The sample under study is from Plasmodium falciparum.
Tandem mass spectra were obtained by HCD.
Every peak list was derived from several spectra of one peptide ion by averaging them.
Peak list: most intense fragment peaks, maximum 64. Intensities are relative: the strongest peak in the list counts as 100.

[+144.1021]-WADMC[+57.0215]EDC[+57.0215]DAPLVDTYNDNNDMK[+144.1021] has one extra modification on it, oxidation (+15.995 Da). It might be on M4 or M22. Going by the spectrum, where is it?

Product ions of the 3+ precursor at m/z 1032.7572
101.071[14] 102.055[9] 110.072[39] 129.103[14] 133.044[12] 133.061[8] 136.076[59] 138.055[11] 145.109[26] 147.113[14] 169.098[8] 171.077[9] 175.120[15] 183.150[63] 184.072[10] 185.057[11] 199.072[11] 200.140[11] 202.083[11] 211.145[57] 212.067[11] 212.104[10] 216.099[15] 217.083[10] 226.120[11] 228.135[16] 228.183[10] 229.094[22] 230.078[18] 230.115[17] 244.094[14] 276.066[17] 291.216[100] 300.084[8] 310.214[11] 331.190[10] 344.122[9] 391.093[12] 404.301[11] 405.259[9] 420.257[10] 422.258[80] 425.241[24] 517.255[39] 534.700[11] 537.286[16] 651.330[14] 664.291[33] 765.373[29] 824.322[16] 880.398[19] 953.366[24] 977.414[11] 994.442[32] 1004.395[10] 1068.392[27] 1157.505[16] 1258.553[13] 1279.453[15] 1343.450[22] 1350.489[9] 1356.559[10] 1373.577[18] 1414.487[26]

The peptide is [+144.1021]-WADM[+15.9949]C[+57.0215]EDC[+57.0215]DAPLVDTYNDNNDMK[+144.1021], with the modification on M4. y2 at 422.258, b4 at 664.291 and y7 at 994.442: consistent with M4, not with M22.

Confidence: secure, 99%
Annotation: Imm-E = 102.06, Imm-C(cam) = 133.04, Imm-Y = 136.08, intact tag = 145.11, int. AP = 169.10, int. PL-CO = 183.15, int. DT-H2O = 199.07, int. ND-CO = 202.08, int. PL = 211.15, int. DT = 217.08, int. NN = 229.09, int. ND = 230.08, int. DC[+57.0215] = 276.07, y1 = 291.22, int. PLV = 310.21, b1 = 331.19, int. NDN = 344.12, int. DC[+57.0215]D = 391.09, y2 = 422.26, int. PLVD = 425.24, b3 = 517.26, y3 = 537.29, y4 = 651.33, b4 = 664.29, y5 = 765.37, b5 = 824.32, y6 = 880.40, b6 = 953.37, y7-NH3 = 977.41, y7 = 994.44, b7-CH4SO = 1004.40, b7 = 1068.39, y8 = 1157.51, y9 = 1258.55, b9-CH4SO = 1279.45, b9 = 1343.45, b10-CH4SO = 1350.49, y10-NH3 = 1356.56, y10 = 1373.58, b10 = 1414.49